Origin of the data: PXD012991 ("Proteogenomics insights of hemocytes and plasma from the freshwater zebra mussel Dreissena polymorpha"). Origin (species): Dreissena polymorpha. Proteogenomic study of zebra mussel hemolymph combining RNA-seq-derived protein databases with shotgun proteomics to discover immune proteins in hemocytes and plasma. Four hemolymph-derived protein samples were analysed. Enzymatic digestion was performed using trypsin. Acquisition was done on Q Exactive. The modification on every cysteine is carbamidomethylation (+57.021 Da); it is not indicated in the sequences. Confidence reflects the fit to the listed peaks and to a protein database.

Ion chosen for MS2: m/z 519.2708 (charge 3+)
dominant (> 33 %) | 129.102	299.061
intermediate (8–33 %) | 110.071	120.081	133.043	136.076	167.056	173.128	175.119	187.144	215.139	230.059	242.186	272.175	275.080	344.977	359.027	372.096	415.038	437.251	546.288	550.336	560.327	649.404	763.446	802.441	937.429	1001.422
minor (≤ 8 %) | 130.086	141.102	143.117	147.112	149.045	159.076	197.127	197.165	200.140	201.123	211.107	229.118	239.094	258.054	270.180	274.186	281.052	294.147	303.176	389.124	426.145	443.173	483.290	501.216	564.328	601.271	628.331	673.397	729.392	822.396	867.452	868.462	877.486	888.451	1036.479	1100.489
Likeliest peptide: IKITVDDDSFKM(+15.99)K
Certainty: probable
Modified residues: oxidation on M12; Elemental formula: C68H114N16O23S; Intensity explained: 26%; Cleavages seen: 6 of 12; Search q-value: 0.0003; Order not shown by the fragments: I1-K2, D6-K11
What each peak is:
120.081	F immonium
129.102	y1-H2O
130.086	y1-NH3
147.112	y1
242.186	b2
294.147	y2
501.216	y8²⁺
601.271	y10²⁺
822.396	y7-CH4SO
937.429	y8-CH4SO
1001.422	y8
1100.489	y9